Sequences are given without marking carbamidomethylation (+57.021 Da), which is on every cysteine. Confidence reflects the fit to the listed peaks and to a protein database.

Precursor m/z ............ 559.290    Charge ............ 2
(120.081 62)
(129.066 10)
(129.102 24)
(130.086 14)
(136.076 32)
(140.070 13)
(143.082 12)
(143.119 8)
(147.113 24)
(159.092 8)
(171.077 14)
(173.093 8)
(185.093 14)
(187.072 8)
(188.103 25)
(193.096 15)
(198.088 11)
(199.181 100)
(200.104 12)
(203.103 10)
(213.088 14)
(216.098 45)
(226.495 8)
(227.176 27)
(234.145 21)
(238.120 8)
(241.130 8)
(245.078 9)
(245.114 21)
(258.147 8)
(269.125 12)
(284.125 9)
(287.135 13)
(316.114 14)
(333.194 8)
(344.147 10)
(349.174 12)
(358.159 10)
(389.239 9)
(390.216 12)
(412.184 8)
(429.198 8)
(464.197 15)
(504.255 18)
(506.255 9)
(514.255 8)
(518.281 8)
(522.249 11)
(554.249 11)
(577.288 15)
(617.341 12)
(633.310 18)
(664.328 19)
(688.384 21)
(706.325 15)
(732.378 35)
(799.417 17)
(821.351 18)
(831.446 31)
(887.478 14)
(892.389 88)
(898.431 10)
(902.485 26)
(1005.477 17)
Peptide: NTAVVDEIEK
Match confidence: 0.99
Lower-ranked matches: n/a
Modified residues: none; Chemical formula: C47H80N12O19; Calculated mass: 1116.5663 Da; Intensity explained: 28%; Precursor neutral mass: 1116.565 Da; Stretches of unproven order: N1-T2, I8-E9
Fragment assignments:
129.102 → y1-18
130.086 → y1-17
147.113 → y1
188.103 → a2
198.088 → b2-18
216.098 → b2
258.147 → y2-18
269.125 → b3-18
287.135 → b3
344.147 → internal VDE
358.159 → internal DEI
389.239 → y3
518.281 → y4
633.310 → y5
732.378 → y6
831.446 → y7
902.485 → y8

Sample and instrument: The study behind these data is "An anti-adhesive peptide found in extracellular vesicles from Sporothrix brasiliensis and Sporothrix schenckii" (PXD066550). Sample from Sporothrix sp. Extracellular vesicles were isolated from two sporotrichosis agents, Sporothrix brasiliensis and Sporothrix schenckii, grown on solid medium, and their protein cargo was characterised by label-free proteomics to find shared and species-specific components. Three biological replicates per species were run, mostly in technical duplicate. Digested with trypsin. The instrument was Orbitrap Exploris 480, and the fragmentation method was HCD.